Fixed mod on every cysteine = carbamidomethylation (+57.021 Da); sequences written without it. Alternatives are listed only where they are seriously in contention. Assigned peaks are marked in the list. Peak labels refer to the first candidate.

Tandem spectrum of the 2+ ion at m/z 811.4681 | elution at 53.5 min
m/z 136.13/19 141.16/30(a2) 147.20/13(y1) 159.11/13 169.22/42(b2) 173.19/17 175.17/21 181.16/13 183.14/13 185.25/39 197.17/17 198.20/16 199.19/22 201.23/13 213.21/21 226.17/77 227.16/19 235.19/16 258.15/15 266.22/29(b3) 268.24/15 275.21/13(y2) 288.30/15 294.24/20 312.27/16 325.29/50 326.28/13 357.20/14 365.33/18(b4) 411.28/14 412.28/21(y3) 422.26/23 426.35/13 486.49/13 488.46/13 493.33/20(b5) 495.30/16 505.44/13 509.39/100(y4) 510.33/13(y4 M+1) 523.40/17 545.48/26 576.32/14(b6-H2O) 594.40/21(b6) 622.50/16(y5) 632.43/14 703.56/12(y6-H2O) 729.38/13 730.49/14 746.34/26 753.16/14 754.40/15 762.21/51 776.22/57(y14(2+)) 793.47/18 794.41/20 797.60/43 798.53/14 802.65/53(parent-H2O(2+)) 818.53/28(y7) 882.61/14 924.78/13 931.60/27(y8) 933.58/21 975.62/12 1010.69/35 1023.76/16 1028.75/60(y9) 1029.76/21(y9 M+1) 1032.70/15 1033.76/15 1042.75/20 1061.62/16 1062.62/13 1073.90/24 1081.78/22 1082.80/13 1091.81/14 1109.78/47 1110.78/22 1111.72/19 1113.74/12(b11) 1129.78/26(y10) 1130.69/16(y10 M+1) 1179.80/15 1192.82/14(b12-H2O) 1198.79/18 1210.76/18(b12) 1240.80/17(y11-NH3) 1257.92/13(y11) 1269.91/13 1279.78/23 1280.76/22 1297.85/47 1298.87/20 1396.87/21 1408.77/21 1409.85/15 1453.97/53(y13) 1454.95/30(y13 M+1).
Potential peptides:
* APPVQTPLPVIPHQK (0.90)
Mods: none; Theoretical neutral mass: 1620.9352 Da; Precursor error: -8.3 ppm; Share of listed intensity explained: 36%; Bond coverage: 13 of 14; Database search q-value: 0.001; Source protein: LIM domain-binding protein 3 (LDB3, O75112); Observed mass: 1620.922 Da; Termini: one end was not made by the enzyme

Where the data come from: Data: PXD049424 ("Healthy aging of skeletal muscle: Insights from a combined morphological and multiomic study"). Sampled organism(s): Homo sapiens. Enzyme: trypsin. The spectra come from Orbitrap Fusion Lumos, and fragmentation was by HCD. Expect fragment mass errors of up to 0.5 m/z.